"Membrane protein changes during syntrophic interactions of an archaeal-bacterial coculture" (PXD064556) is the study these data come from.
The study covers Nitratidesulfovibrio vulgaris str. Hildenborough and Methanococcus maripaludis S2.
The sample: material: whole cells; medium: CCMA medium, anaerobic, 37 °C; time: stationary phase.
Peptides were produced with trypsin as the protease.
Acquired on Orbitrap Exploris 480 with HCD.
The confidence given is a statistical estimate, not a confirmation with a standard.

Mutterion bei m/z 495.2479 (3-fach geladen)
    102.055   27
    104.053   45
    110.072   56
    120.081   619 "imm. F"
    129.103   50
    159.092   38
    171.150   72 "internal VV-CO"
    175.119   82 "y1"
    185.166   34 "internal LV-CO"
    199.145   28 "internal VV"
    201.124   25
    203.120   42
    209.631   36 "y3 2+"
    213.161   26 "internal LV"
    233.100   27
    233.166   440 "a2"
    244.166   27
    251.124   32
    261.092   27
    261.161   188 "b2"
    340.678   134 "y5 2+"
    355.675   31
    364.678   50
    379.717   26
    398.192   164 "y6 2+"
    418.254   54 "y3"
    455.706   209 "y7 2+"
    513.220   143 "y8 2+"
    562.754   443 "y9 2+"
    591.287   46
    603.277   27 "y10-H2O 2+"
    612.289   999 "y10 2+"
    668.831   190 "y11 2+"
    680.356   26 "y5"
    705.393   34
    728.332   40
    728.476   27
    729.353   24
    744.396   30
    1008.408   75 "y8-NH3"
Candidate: FLVVDDDFDSRR
ID confidence: near certain
Molecular formula: C65H98N18O22
Mass error: +7.8 ppm
Matched intensity: 85%
Backbone bonds with an ion: 9 of 11
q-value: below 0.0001
Species: Nitratidesulfovibrio vulgaris
Precursor neutral mass: 1482.722 Da
Stretches of unproven order: F8-D9, S10-R11